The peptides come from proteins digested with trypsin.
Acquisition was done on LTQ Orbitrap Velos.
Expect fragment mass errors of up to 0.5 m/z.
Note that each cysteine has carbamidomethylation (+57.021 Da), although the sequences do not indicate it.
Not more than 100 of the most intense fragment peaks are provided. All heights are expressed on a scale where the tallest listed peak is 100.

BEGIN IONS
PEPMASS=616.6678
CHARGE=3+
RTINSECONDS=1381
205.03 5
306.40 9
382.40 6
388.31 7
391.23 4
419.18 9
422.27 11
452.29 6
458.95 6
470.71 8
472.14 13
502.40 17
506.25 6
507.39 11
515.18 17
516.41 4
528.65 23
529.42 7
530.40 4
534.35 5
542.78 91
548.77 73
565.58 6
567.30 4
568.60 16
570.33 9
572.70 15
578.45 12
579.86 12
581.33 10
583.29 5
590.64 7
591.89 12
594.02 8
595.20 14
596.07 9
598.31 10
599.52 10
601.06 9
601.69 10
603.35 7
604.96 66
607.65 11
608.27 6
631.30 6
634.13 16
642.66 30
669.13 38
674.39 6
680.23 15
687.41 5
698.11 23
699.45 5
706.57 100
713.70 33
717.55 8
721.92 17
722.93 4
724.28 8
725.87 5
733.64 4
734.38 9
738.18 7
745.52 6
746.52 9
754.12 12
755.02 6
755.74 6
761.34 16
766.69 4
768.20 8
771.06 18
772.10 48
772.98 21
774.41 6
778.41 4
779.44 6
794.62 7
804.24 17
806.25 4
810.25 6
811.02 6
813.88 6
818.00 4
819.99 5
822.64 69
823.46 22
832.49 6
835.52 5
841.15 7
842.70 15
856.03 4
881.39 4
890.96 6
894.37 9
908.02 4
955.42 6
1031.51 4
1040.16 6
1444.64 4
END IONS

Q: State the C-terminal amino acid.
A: Lysine, K.

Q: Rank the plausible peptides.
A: GFTMQQAAGLRPSDLKK - 0.99

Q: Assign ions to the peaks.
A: 205.03: b2 | 388.31: y3 | 419.18: b4-18 | 422.27: y7^2 | 507.39: y9^2 | 515.18: y14^3 | 542.78: y10^2 | 548.77: y15^3 | 578.45: y11^2 | 581.33: b11^2 | 642.66: y12^2 | 687.41: y6 | 706.57: y13^2 | 721.92: b14-18^2 | 772.10: y14^2 | 822.64: y15^2 | 835.52: b8 | 842.70: b16-18^2

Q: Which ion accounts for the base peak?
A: The peak at m/z 706.57 comes from y13^2, that is, the last 13 residues (QQAAGLRPSDLKK), charge 2+.

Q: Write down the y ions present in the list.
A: y3, y6, y7, y9, y10, y11, y12, y13, y14 and y15.

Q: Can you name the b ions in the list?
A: b2, b8 and b11.

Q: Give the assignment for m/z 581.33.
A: The ion b11^2 accounts for m/z 581.33: the first 11 residues (GFTMQQAAGLR), charge 2+.